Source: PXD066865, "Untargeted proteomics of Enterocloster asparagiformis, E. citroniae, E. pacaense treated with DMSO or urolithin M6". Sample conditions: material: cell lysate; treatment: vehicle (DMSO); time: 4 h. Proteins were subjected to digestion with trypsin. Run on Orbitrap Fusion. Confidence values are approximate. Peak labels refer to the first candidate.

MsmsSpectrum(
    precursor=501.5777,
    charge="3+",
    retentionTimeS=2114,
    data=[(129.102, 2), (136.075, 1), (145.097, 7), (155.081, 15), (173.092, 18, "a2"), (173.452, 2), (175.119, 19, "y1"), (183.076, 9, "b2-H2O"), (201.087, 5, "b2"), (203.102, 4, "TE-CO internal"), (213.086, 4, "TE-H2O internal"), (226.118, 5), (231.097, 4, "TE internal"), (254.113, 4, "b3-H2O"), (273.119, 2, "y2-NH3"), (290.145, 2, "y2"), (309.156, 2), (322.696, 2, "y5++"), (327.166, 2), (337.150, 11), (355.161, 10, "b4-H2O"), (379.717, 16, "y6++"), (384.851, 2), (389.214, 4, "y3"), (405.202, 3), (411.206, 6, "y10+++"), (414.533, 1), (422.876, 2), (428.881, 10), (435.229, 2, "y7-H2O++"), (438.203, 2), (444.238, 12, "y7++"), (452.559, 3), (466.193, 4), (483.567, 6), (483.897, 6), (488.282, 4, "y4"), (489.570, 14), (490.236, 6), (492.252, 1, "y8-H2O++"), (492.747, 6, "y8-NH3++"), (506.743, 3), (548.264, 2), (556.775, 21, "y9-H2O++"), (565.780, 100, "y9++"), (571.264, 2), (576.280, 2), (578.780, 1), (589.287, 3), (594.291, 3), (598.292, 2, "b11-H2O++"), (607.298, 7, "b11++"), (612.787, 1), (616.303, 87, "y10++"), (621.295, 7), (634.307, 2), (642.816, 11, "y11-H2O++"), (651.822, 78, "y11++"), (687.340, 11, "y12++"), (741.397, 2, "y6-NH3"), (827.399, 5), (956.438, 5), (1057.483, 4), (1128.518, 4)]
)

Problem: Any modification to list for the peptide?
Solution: Modifications to report: none.

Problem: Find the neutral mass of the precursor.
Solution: 1501.711 Da; that is (m/z − 1.00728) times 3.

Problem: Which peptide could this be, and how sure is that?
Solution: EAATENENRVVDR
Reliability: 0.99